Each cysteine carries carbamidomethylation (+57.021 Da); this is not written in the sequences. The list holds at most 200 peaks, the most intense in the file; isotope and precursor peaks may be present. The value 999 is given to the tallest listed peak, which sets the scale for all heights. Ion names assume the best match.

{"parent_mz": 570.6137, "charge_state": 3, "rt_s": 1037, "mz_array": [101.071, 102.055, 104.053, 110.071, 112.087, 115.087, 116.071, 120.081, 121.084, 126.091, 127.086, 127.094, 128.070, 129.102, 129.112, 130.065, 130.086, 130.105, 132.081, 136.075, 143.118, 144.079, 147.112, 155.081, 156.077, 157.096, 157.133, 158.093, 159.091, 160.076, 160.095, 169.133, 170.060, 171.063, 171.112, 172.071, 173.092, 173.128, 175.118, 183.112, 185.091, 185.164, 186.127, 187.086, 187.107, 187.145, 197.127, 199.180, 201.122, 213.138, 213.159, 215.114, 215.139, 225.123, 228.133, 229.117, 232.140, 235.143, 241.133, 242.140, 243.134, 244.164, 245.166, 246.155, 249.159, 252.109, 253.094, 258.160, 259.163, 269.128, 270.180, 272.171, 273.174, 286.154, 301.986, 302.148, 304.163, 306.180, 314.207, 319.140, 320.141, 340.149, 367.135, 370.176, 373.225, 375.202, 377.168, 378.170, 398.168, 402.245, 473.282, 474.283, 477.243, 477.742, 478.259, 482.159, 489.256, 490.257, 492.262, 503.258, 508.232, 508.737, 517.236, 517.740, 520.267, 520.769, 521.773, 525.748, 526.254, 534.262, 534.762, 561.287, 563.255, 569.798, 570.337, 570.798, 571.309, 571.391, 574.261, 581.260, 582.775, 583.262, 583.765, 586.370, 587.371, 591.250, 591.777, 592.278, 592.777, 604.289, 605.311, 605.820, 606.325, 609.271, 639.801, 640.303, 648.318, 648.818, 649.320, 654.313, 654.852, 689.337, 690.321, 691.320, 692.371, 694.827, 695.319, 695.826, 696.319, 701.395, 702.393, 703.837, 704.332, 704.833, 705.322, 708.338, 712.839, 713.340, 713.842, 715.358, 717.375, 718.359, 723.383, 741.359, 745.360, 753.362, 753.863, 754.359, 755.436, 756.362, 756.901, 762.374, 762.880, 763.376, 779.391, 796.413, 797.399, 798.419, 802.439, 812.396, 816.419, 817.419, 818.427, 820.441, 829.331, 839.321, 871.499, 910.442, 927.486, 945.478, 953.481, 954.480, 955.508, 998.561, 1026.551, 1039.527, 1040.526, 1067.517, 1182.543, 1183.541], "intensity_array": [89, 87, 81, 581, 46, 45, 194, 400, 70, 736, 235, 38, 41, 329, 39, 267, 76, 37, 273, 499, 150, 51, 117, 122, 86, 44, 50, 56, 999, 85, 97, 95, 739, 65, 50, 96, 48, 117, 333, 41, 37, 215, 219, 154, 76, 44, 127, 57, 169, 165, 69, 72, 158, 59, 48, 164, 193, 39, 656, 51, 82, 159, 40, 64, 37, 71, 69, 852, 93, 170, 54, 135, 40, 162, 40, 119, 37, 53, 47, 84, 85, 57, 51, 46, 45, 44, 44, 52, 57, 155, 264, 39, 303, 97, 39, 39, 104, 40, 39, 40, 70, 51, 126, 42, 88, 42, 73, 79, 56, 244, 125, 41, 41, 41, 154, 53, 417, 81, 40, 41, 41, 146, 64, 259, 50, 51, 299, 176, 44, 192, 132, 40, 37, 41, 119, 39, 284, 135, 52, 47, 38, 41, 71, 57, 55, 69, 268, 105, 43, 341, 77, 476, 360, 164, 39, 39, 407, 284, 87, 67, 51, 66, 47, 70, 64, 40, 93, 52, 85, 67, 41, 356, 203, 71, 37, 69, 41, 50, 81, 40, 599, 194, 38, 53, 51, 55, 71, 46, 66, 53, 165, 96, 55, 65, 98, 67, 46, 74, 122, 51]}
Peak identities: 175.118 = y1; 232.140 = y2; 402.245 = y3; 473.282 = y4; 586.370 = y5; 701.395 = y6; 816.419 = y7; 953.481 = y8; 477.243 = y8++; 1067.517 = y9; 534.262 = y9++; 1182.543 = y10; 591.777 = y10++; 648.318 = y11++; 712.839 = y12++; 762.374 = y13++; 286.154 = b2; 158.093 = y1-NH3; 215.114 = y2-NH3; 525.748 = y9-NH3++; 582.775 = y10-H2O++; 583.262 = y10-NH3++; 639.801 = y11-NH3++; 703.837 = y12-H2O++; 753.362 = y13-H2O++; 753.863 = y13-NH3++; 258.160 = a2; 201.122 = int VE-CO; 215.139 = int EI-CO; 225.123 = int EI-H2O; 228.133 = int K(+42.01)G; 229.117 = int VE; 243.134 = int EI; 252.109 = int NH; 253.094 = int HD; 367.135 = int DNH; 482.159 = int DNHD; 102.055 = immonium E; 110.071 = immonium H; 112.087 = immonium R-NH3; 126.091 = immonium K(ac)-NH3; 129.112 = immonium R; 143.118 = immonium K(ac); 159.091 = immonium W; 127.094 = immonium K(ac)-NH3 13C; 160.095 = immonium W 13C; 259.163 = a2 13C; 474.283 = y4 13C; 477.742 = y8++ 13C; 526.254 = y9-NH3++ 13C; 534.762 = y9++ 13C; 583.765 = y10-NH3++ 13C; 587.371 = y5 13C; 592.278 = y10++ 13C; 592.777 = y10++ 13C2; 640.303 = y11-NH3++ 13C; 648.818 = y11++ 13C; 649.320 = y11++ 13C2; 702.393 = y6 13C; 704.332 = y12-H2O++ 13C; 704.833 = y12-H2O++ 13C2; 713.340 = y12++ 13C; 713.842 = y12++ 13C2; 754.359 = y13-NH3++ 13C; 762.880 = y13++ 13C; 763.376 = y13++ 13C2; 817.419 = y7 13C; 818.427 = y7 13C2; 954.480 = y8 13C; 1183.541 = y10 13C
Candidate peptides:
* WVEIDNHDDLAK(+42.01)GR (prob. 99%)
Calculated monoisotopic mass: 1708.8169 Da | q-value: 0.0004 | Protein match: Nucleotide sugar-1-phosphate transferase (SCO6753, Q9WW65) | Protein positions: 231-244 | Observed mass: 1708.819 Da

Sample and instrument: Sample origin: Streptomyces coelicolor. Sample conditions: strain: M145; material: mycelium cells; medium: TSB with 50 mM glucose; time: log phase, 2 days. Proteins were proteolysed with trypsin. Setup: Q Exactive HF-X, HCD.